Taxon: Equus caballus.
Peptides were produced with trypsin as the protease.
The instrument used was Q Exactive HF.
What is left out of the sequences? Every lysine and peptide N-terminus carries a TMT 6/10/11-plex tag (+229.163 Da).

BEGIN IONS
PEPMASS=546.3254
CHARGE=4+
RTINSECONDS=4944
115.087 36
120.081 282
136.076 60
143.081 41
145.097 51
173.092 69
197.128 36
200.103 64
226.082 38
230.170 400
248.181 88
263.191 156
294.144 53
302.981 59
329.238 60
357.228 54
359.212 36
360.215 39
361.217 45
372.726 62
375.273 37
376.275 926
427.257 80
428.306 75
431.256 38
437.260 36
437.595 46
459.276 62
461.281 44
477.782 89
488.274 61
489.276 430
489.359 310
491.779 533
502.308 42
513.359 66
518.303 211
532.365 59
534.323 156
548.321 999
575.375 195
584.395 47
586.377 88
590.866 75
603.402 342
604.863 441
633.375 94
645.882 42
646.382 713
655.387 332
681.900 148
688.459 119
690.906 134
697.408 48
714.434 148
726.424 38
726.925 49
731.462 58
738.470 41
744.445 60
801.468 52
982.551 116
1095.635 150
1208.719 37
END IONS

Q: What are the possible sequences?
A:
#1 RPQLEELITAAQNLK (0.99)

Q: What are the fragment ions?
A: b7(2+) 548.321, y1 376.275, b9-H2O(2+) 646.382, b6(2+) 491.779, b8(2+) 604.863, whole tag 230.170, y3 603.402, b9(2+) 655.387, y2 489.359, b7 1095.635, y4-NH3 714.434, b10-H2O(2+) 681.900, b10(2+) 690.906, b6 982.551, y3-NH3 586.377, b5(2+) 427.257, internal TA 173.092, internal AQ 200.103, y4 731.462, internal TA-CO 145.097, b11(2+) isotope 726.925, internal AA 143.081, b11(2+) 726.424, b8 1208.719, internal AA-CO 115.087

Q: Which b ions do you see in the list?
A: b5, b6, b7, b8, b9, b10 and b11.